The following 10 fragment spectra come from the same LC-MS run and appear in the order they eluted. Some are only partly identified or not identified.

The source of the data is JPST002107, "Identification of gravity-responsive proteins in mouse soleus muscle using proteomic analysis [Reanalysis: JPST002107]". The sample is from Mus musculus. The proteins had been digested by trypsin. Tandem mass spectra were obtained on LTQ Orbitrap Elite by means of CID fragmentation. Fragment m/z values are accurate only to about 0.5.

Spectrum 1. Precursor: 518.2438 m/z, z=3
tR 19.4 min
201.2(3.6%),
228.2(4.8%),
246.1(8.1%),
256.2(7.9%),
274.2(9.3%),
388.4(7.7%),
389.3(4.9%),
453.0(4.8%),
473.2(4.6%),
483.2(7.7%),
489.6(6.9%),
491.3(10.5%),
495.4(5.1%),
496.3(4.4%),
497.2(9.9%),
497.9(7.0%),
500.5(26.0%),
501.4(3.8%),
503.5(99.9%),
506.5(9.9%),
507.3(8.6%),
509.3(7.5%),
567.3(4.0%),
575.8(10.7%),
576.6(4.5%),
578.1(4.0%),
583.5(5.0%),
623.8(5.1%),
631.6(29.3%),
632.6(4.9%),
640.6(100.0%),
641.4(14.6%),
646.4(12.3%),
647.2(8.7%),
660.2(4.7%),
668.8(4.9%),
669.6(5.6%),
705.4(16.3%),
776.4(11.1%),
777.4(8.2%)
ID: [Carbamidomethyl]-SEEDMKGSEDLKK, probability 0.50; or SE[Carbamidomethyl]EDMKGSEDLKK, probability 0.20
Labelled peaks, taking the likeliest candidate:
640.6 → y11++
503.5 → y4
631.6 → y11-H2O++ or b11-NH3++
776.4 → y7
575.8 → y10++
274.2 → b2
256.2 → b2-H2O
388.4 → y3
583.5 → b10++

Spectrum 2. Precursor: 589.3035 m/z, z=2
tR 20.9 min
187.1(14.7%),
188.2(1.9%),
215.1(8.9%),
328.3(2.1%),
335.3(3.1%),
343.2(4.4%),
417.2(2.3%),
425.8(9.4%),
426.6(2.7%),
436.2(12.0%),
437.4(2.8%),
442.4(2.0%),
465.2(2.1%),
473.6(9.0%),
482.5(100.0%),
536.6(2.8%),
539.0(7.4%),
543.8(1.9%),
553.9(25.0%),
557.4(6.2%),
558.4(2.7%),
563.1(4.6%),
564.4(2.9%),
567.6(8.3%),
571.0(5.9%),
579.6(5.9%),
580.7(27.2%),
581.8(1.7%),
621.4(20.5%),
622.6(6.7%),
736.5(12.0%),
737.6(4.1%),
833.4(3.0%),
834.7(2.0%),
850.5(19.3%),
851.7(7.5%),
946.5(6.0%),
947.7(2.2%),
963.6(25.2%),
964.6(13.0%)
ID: TILNN[Deamidated]GKTC[Carbamidomethyl]R, probability 0.99
Explained intensity: 78% | Cleavages seen: 8 of 9 | Protein's organism: Mus musculus
Labelled peaks:
482.5 → y8++
580.7 → parent-H2O++
963.6 → y8
621.4 → y5
850.5 → y7
187.1 → a2
964.6 → y8 iso1
736.5 → y6
436.2 → y3
425.8 → y7++
215.1 → b2
539.0 → y9++
622.6 → y5 iso1
557.4 → b5
946.5 → y8-NH3
737.6 → y6 iso1
335.3 → y2
833.4 → y7-NH3
564.4 → y4
437.4 → y3 iso1
558.4 → b5 iso1
947.7 → y8-NH3 iso1
328.3 → b3
442.4 → b4

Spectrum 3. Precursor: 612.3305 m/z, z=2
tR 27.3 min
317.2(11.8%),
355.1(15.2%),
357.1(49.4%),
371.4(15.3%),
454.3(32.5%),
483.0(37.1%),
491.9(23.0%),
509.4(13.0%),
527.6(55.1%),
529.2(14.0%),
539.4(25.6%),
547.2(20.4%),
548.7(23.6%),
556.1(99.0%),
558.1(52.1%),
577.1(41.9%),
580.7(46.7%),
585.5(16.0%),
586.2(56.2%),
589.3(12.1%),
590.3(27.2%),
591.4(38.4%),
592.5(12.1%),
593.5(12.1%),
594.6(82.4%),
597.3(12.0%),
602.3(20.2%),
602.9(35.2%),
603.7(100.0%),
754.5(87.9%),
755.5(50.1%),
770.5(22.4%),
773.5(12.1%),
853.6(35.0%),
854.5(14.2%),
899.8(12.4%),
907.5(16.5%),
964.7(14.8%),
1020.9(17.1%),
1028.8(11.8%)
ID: no reliable match

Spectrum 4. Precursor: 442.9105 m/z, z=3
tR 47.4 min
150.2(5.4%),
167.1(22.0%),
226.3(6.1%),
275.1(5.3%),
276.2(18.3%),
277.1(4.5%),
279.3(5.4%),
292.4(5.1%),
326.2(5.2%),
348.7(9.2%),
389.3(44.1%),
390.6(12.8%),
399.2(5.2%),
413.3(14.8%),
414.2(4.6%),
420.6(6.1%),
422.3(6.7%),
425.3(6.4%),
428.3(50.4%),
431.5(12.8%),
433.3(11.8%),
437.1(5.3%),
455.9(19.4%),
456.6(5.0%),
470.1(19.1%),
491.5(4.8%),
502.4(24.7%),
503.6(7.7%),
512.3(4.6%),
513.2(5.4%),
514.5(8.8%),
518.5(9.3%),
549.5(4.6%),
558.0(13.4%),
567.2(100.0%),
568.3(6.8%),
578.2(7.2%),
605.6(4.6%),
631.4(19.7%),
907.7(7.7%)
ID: [Carbamidomethyl]-HPKFEEILTR, probability 0.40; or H[Carbamidomethyl]PKFEEILTR, probability 0.30
Labelled peaks, taking the likeliest candidate:
567.2 → y9++ or b4
389.3 → y3
502.4 → y4
167.1 → a1
631.4 → y5
470.1 → b7++
276.2 → y2
413.3 → b6++
558.0 → y9-H2O++
518.5 → y8++
348.7 → b5++
907.7 → y7
437.1 → parent-H2O+++
549.5 → b4-H2O

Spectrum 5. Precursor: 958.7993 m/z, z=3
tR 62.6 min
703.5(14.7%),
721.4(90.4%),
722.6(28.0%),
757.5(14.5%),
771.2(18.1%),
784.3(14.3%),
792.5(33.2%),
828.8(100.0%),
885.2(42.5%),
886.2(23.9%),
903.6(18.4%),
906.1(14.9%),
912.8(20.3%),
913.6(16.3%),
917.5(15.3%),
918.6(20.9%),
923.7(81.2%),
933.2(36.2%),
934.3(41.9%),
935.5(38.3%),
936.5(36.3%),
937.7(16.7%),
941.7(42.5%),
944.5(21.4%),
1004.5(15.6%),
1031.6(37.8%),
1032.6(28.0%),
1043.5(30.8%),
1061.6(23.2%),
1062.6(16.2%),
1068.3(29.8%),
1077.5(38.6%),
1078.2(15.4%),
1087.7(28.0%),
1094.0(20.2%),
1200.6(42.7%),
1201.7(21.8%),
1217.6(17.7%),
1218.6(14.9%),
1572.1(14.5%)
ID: [Carbamyl]-SEAGEATTGGTTLPQAAADAPAAAPPDPAPK, probability 0.30
Labelled peaks:
828.8 → y18++
721.4 → y7
885.2 → y19++
934.3 → y10
1077.5 → b24++
1031.6 → y11
792.5 → y8
1043.5 → y23++
722.6 → y7 iso1
1032.6 → y11 iso1
1094.0 → y24++
1217.6 → y13
917.5 → y10-NH3
1218.6 → y13 iso1
703.5 → y7-H2O

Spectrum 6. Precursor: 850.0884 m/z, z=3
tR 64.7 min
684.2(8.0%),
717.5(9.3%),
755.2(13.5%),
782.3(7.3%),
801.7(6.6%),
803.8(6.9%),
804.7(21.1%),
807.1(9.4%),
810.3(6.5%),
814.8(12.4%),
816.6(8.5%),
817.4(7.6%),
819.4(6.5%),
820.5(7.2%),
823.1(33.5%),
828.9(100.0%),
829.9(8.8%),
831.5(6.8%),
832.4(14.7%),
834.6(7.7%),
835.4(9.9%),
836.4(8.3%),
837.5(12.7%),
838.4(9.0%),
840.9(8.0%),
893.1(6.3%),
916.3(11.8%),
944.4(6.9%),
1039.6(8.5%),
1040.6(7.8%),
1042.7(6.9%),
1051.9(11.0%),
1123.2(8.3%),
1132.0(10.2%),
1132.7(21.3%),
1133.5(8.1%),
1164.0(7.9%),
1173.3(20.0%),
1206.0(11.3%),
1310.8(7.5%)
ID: HM[Oxidation]GLFDHAAKIEAAC[Carbamidomethyl]FATIKDGK selected as M+1, probability 0.75
Labelled peaks:
755.2 → b14++ or y21+++
916.3 → y17++
1206.0 → y22++
1132.0 → y21++
1039.6 → y9
1123.2 → y21-H2O++
1310.8 → y12

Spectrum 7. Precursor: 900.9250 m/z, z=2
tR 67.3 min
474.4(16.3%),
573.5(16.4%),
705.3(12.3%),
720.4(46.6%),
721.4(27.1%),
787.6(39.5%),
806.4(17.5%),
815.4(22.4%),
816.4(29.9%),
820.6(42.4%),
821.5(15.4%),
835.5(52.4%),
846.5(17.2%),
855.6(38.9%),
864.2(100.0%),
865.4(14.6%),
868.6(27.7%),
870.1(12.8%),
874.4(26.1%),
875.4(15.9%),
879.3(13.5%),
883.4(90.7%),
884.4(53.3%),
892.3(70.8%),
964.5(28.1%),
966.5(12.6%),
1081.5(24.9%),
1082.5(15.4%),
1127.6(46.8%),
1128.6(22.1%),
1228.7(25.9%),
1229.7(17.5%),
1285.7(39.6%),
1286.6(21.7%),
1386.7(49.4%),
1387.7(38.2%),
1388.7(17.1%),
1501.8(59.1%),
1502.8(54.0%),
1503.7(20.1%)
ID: [Carbamidomethyl]-NKDTGTYEDFVEGLR, probability 0.85
Explained intensity: 55% | Cleavages seen: 10 of 14 | Protein's organism: Mus musculus
Labelled peaks:
892.3 → parent-H2O++
1501.8 → y13
1502.8 → y13 iso1
835.5 → y7
1386.7 → y12
1127.6 → y9
720.4 → y6
1285.7 → y11
1387.7 → y12 iso1
964.5 → y8
721.4 → y6 iso1
1228.7 → y10
1081.5 → b9
815.4 → y14++
1128.6 → y9 iso1
1286.6 → y11 iso1
806.4 → y14-H2O++
1229.7 → y10 iso1
573.5 → y5 or b5
474.4 → y4
1082.5 → b9 iso1
966.5 → b8

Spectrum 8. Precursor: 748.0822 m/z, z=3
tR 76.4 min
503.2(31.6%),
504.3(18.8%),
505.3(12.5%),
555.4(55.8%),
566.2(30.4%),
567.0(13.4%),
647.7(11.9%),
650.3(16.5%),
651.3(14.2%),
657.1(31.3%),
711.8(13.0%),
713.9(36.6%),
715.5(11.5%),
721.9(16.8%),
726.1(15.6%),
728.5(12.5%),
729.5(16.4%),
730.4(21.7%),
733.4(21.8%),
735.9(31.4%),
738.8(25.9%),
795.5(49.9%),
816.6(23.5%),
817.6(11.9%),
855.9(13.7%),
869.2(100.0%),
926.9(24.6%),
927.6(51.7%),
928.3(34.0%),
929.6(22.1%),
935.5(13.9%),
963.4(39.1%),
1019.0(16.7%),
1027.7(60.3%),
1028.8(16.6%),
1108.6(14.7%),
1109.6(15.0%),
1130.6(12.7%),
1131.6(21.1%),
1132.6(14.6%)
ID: GSEDLKKHGC[Carbamidomethyl]TVLTALGTILK selected as M+1, probability 0.90
Explained intensity: 22% | Cleavages seen: 5 of 20 | Protein's organism: Mus musculus
Labelled peaks:
927.6 → y17++
713.9 → b13++
657.1 → b12++ or y18+++
816.6 → y8
929.6 → y9
730.4 → a7
855.9 → b16++
817.6 → y8 iso1
715.5 → y7

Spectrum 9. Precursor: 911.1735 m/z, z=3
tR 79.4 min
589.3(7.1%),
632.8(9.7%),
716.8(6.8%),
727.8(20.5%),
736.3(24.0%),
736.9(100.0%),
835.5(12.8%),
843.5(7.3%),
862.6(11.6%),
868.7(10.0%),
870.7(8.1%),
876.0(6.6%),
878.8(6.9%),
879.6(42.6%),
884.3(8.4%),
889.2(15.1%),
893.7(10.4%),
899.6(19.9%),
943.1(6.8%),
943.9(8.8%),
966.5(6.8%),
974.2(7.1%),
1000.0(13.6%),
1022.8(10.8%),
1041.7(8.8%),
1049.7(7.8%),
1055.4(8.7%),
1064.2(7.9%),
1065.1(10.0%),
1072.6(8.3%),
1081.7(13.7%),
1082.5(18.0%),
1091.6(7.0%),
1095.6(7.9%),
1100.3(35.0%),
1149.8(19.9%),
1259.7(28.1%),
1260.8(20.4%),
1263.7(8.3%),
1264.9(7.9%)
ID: ANTFVAELKGLDPARVN[Deamidated]VPVIGGHAGK, probability 0.85
Explained intensity: 59% | Cleavages seen: 11 of 26 | Protein's organism: Mus musculus
Labelled peaks:
736.9 → y15++
879.6 → y18++
1100.3 → y22++
1259.7 → b12
736.3 → b21+++
1260.8 → b12 iso1
1149.8 → y23++
899.6 → b17++
1000.0 → y20++
835.5 → y9
862.6 → b26+++
943.9 → y19++
870.7 → y18-H2O++
1049.7 → y11

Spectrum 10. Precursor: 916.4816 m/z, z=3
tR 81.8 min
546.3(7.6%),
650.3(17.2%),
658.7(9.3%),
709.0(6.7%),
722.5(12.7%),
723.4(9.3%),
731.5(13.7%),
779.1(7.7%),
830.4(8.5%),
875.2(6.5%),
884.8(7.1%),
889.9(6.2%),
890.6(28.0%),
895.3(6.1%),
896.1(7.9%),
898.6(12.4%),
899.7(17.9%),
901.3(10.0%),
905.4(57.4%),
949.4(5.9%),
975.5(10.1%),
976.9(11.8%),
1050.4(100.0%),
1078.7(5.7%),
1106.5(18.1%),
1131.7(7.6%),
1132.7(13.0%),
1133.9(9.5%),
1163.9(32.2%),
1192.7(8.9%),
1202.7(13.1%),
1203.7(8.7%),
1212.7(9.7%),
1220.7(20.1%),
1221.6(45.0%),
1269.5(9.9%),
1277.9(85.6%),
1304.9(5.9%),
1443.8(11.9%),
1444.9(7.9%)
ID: GHLDNISNNLLIGAINIEN[Deamidated]GKANSVR, probability 0.40
Labelled peaks:
1220.7 → y23++
1106.5 → y21++
650.3 → b6
731.5 → y7
1202.7 → y11
722.5 → y14++
1443.8 → y14
975.5 → y9
658.7 → y12++
1203.7 → y11 iso1
830.4 → b16++
1444.9 → y14 iso1
779.1 → y15++
546.3 → y5
949.4 → y18++
1304.9 → b12
1078.7 → b10